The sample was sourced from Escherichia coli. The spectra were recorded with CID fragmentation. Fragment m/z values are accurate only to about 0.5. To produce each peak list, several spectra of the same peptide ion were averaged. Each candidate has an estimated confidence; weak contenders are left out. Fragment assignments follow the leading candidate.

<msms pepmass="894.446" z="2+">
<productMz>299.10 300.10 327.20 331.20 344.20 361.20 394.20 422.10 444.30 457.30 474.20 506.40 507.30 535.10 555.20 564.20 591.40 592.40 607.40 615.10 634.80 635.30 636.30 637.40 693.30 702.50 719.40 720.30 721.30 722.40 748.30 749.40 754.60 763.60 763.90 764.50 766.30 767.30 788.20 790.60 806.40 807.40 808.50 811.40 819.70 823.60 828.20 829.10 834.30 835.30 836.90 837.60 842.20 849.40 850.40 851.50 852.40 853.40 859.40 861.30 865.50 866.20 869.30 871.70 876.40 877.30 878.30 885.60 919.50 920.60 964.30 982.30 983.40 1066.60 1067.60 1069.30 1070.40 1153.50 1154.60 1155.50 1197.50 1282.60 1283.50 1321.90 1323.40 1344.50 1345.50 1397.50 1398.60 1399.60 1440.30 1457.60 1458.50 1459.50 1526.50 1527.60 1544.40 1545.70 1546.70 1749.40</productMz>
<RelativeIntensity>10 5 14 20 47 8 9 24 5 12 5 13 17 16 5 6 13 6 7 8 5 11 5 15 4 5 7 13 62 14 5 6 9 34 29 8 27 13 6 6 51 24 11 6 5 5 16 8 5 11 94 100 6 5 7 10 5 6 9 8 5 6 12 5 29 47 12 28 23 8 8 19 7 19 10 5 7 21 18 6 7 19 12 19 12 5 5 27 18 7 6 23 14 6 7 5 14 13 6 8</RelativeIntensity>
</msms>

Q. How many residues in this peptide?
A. 15 residues in total.

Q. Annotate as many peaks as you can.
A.
y3 +SPK: 331.20
y4 +L: 444.30
y5 +F: 591.40
y6 +Q: 719.40
y7 +S: 806.40
y8 +I: 919.50
y9 +F: 1066.60
y10 +S: 1153.50
y11 +E: 1282.60
y12 +D: 1397.50
y13²⁺ +K: 763.60
y14²⁺ +F: 836.90
b4: 506.40
b5 +E: 635.30
b7 +SF: 869.30
b8 +I: 982.30
b9 +S: 1069.30
b10 +Q: 1197.50
b11 +F: 1344.50
b12 +L: 1457.60
b8-H2O: 964.30
a5: 607.40
precursor-H2O²⁺: 885.60
y5 iso1: 592.40
b5 iso1: 636.30
y7 iso1: 807.40
y8 iso1: 920.60
b8 iso1: 983.40
y9 iso1: 1067.60
y10 iso1: 1154.60
y11 iso1: 1283.50
b11 iso1: 1345.50
y12 iso1: 1398.60
b12 iso1: 1458.50

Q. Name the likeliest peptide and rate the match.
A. DFKDESFISQFLSPK (confidence 0.99)

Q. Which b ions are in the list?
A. b4, b5, b7, b8, b9, b10, b11 and b12.

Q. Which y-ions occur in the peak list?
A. y3, y4, y5, y6, y7, y8, y9, y10, y11, y12, y13 and y14.

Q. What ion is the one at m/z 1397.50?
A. mz=1397.50; ion=y12; description=the last 12 residues (DESFISQFLSPK), charge 1+

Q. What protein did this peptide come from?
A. Uncharacterized protein YcgB (ycgB, P29013), residues 378 to 392.